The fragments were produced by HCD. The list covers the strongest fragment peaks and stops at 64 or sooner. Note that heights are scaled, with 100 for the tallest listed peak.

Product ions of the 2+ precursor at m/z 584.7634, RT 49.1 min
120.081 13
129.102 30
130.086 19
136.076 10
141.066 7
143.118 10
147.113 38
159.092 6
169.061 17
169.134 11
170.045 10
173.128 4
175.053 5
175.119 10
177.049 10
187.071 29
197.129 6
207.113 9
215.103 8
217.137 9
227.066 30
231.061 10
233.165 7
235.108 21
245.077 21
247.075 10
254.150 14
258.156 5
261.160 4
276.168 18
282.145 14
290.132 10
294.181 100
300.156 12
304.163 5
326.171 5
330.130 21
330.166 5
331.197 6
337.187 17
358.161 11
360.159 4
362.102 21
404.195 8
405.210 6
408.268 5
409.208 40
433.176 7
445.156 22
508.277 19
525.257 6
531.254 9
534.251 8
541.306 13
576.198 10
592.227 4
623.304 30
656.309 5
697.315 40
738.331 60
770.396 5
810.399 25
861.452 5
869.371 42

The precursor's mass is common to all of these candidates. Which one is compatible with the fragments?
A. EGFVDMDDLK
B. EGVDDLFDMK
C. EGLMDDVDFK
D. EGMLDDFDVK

C. b and y ions that find a matching peak: 2 for A, 2 for B, 9 for C and 5 for D.

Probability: 99%
Fragment ions:
294.181	y2
738.331	y6
869.371	y7
409.208	y3
147.113	y1
623.304	y5
129.102	y1-H2O
187.071	b2
445.156	DDVD internal
362.102	MDD internal
330.130	DDV internal
508.277	y4
130.086	y1-NH3
169.061	b2-H2O
282.145	b3-H2O
120.081	F immonium
300.156	b3
231.061	DD internal
247.075	MD internal
215.103	DV internal
360.159	LMD internal